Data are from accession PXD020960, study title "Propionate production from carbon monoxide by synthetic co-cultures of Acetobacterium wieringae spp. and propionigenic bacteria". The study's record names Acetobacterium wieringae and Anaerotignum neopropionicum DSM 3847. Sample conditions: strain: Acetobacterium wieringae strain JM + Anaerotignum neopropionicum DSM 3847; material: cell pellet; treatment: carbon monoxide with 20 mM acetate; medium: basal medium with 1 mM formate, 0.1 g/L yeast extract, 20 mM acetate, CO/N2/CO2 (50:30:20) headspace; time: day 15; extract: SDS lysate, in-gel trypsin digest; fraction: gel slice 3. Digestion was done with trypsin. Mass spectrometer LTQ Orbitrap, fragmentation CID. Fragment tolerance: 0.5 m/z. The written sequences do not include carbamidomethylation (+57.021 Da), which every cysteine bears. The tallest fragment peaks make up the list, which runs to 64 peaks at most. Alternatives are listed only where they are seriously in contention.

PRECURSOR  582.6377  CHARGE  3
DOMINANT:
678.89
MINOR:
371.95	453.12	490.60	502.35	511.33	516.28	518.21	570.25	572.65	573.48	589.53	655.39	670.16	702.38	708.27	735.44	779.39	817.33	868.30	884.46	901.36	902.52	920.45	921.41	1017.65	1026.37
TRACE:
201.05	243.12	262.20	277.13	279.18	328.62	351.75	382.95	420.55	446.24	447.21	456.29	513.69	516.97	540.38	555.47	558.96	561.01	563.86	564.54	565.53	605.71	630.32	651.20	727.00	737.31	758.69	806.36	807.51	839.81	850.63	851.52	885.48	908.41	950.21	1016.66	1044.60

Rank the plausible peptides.
- EFLPNKEADIAELEK (99%)

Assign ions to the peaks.
277.13 b2, 453.12 y12^3+, 518.21 y4, 570.25 b10-H2O^2+, 589.53 y5, 630.32 y11^2+, 678.89 y12^2+, 702.38 y6, 735.44 y13^2+, 817.33 y7, 1026.37 b9-H2O, 1044.60 b9

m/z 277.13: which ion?
That's b2 at m/z 277.13, in other words the first 2 residues (EF), charge 1+.

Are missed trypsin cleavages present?
Total missed: 1 (after K6).